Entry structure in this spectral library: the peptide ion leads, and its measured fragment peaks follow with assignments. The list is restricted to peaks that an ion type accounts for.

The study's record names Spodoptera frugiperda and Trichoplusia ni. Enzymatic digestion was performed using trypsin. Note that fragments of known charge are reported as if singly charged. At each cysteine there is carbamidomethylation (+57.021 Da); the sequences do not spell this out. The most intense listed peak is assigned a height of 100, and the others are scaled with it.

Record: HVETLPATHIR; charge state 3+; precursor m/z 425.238
141.102	8	internal PA-CO
169.097	5	internal PA
175.120	14	y1
197.129	14	internal TL-H2O
209.140	23	a2
213.135	3	y3++
215.139	8	internal TL
223.156	2	internal HI-CO
229.118	6	internal VE
237.135	25	b2
251.151	3	internal HI
288.203	8	y2
338.700	7	y6-H2O++
348.167	10	b3-H2O
366.178	8	b3
407.204	6	internal PATH
408.240	2	y3-NH3
449.214	26	b4-H2O
467.225	35	b4
526.311	42	y4
562.299	13	b5-H2O
597.348	43	y5
676.390	6	y6-H2O
677.377	3	y6-NH3
694.401	100	y6
Confidence in the match: 99%

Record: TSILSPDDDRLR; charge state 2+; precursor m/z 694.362
175.119	1	y1
189.087	2	b2
284.160	9	b3-H2O
302.171	6	b3
443.725	2	y7++
444.305	6	y3
487.240	2	y8++
541.321	1	y4-H2O
543.781	1	y9++
789.391	2	y6
869.416	3	y7-NH3
886.451	2	y7
956.452	6	y8-NH3
1069.521	6	y9-NH3
1387.714	100	precursor
Confidence in the match: 99%

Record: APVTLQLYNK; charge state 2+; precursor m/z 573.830
129.103	22	y1-H2O
130.086	2	y1-NH3
136.075	6	imm Y
141.103	25	a2
147.113	7	y1
169.097	36	b2
169.133	23	internal PV-CO
197.129	13	internal PV
201.122	3	internal VT
215.139	1	internal TL
242.150	3	internal LQ
244.129	3	y2-NH3
261.157	15	y2
268.165	6	b3
280.165	3	internal PVT-H2O
298.175	8	internal PVT
343.198	9	internal TLQ
351.201	4	b4-H2O
355.233	2	internal LQL
369.214	3	b4
424.221	15	y3
456.281	3	internal TLQL
529.307	10	y9-H2O++
537.302	13	y4
610.358	2	b6
648.343	3	y5-NH3
652.399	3	internal PVTLQL
665.363	16	y5
778.448	29	y6
879.495	100	y7
978.565	54	y8
1075.617	45	y9
Confidence in the match: 99%

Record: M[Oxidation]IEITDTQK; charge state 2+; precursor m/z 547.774
129.102	8	y1-H2O
130.087	2	y1-NH3
147.113	11	y1
197.128	7	b2-CH4SO
215.140	3	internal IT
217.082	3	internal TD
230.114	3	internal TQ
233.132	92	a2
257.160	3	y2-H2O
258.147	5	y2-NH3
261.127	30	b2
275.173	6	y2
288.134	9	y5-NH3++
326.172	7	b3-CH4SO
376.220	17	y3
390.169	21	b3
491.247	11	y4
503.256	2	b4
538.773	5	precursor-H2O++
574.284	3	y5-H2O
592.295	40	y5
655.327	2	b6-CH4SO
687.366	2	y6-H2O
705.379	47	y6
816.414	18	y7-H2O
834.421	100	y7
947.500	16	y8
Confidence in the match: 99%